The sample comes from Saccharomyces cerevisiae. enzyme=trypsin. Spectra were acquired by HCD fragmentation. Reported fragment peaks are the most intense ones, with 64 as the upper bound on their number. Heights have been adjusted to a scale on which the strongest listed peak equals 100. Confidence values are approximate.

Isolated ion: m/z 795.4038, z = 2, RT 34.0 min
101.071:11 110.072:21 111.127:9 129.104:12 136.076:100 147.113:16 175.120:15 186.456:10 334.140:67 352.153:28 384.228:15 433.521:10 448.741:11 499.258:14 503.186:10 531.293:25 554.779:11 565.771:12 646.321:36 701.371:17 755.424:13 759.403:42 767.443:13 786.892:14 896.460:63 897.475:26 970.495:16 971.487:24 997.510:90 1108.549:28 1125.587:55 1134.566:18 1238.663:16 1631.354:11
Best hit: STYLQTHIDEINR [99%]
Modified residues: none; Theoretical neutral mass: 1588.7845 Da; Error: +5.4 ppm; Share of listed intensity explained: 76%; Bonds covered: 9 of 12; Protein's organism: Saccharomyces cerevisiae; Neutral mass: 1588.793 Da; Residues whose order the peaks leave open: S1-T2, E10-N12
Fragment assignments: 175.120 -> y(1); 531.293 -> y(4); 646.321 -> y(5); 759.403 -> y(6); 896.460 -> y(7); 448.741 -> y(7)^2; 997.510 -> y(8); 499.258 -> y(8)^2; 1125.587 -> y(9); 1238.663 -> y(10); 701.371 -> y(11)^2; 352.153 -> b(3); 1108.549 -> y(9)-NH3; 554.779 -> y(9)-NH3^2; 334.140 -> b(3)-H2O; 786.892 -> p-NH3^2; 101.071 -> imm. Q; 110.072 -> imm. H; 136.076 -> imm. Y